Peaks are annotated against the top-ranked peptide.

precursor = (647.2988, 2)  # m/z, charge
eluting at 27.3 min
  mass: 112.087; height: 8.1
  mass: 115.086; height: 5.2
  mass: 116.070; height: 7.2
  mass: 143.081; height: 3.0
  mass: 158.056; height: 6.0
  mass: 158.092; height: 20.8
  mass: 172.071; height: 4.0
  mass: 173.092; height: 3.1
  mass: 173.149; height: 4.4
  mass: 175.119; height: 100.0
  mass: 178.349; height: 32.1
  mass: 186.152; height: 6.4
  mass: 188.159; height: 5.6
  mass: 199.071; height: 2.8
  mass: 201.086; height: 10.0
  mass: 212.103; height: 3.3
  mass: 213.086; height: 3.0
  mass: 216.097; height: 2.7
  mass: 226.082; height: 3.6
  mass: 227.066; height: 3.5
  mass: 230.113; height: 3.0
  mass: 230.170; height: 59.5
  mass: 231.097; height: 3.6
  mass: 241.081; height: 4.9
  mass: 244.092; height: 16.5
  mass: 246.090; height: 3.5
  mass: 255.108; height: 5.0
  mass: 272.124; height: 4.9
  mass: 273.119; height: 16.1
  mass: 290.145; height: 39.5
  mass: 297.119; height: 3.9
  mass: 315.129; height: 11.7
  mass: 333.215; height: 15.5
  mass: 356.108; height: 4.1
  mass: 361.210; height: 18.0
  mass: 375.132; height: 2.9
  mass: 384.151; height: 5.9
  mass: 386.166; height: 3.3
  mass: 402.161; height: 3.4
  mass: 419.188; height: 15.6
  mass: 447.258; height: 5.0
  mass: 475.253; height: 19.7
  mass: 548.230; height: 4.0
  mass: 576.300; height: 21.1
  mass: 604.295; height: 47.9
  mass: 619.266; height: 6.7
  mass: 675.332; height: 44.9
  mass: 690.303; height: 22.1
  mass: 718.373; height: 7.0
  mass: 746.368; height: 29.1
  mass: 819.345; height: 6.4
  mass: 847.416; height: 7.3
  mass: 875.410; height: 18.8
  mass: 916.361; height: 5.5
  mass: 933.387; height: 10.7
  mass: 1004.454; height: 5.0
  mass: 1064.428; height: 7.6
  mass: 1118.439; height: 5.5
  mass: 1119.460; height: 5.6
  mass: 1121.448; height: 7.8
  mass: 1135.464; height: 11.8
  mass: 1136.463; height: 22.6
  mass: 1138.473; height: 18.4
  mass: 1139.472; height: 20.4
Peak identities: 175.119 y1 +R | 290.145 y2 +D | 419.188 y3 +E | 548.230 y4 +E | 619.266 y5 +A | 690.303 y6 +A | 819.345 y7 +E | 933.387 y8 +N | 361.210 b1 +(tmt)-M | 475.253 b2 +N | 604.295 b3 +E | 675.332 b4 +A | 746.368 b5 +A | 875.410 b6 +E | 1004.454 b7 +E | 158.092 y1-NH3 | 273.119 y2-NH3 | 402.161 y3-NH3 | 916.361 y8-NH3 | 333.215 a1 | 447.258 a2 | 576.300 a3 | 718.373 a5 | 847.416 a6 | 115.086 int(AA-CO) | 143.081 int(AA) | 173.092 int(EA-CO) | 201.086 int(EA) | 216.097 int(NE-CO) | 226.082 int(NE-H2O) | 244.092 int(NE) | 272.124 int(EAA) | 297.119 int(NEA-H2O) | 315.129 int(NEA) | 386.166 int(NEAA) | 112.087 imm. R-NH3 | 230.170 cleaved tag
Assignment: (tmt)-MNEAAEEDR
Estimated confidence: very strong
Molecular formula: C48[13C]4H85N14[15N]O21S
Precursor mass error: -3.0 ppm
Cleavages seen: 8 of 8
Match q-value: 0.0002

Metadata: The study's record names Homo sapiens and Mus musculus. Sample details: material: patient-derived xenograft tumor; clinical group: ER-positive breast cancer; fraction: 04. The proteins were cleaved with trypsin. Instrument: LTQ Orbitrap (fragmentation by HCD).